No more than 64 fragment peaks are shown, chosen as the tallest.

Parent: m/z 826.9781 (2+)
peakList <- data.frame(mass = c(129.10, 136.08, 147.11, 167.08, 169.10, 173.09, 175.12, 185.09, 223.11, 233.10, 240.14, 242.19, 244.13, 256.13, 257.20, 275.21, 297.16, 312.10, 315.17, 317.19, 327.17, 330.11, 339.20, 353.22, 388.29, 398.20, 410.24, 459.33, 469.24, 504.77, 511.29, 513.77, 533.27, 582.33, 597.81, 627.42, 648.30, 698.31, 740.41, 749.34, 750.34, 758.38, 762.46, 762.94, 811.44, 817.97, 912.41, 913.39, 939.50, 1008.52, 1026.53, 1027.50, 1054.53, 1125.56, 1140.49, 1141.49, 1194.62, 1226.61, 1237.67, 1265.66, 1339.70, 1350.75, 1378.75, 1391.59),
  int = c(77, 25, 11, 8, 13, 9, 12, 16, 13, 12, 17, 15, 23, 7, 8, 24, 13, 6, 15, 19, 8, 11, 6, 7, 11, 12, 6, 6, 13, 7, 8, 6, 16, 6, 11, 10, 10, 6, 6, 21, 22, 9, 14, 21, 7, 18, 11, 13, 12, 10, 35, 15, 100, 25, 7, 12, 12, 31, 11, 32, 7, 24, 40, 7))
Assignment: EGLRNVAAGASPAALKK (secure, 99%)
Formula: C71H125N23O22
Mass error: +2.8 ppm
Explained intensity: 42%
Backbone bonds with an ion: 9 of 16
Protein's organism: Streptomyces peucetius
Peaks accounted for: 129.10 is y(1)-H2O, 1378.75 is b(15), 1026.53 is b(11), 1265.66 is b(14), 275.21 is y(2), 1350.75 is a(15), 817.97 is p-H2O++, 240.14 is internal PAA, 762.46 is y(16)++, 939.50 is b(10), 1194.62 is b(13), 147.11 is y(1), 597.81 is b(13)++, 1237.67 is a(14), 388.29 is y(3), 627.42 is y(6), 1008.52 is b(11)-H2O, 257.20 is y(2)-H2O, 327.17 is internal ASPA, 504.77 is b(11)-H2O++, 256.13 is internal ASP, 811.44 is b(8), 353.22 is internal PAAL, 513.77 is b(11)++, 740.41 is b(7), 459.33 is y(4)

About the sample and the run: Source species: Streptomyces peucetius subsp. caesius. The proteins underwent trypsin digestion. The instrument in this experiment was Q Exactive HF; ions were fragmented by HCD.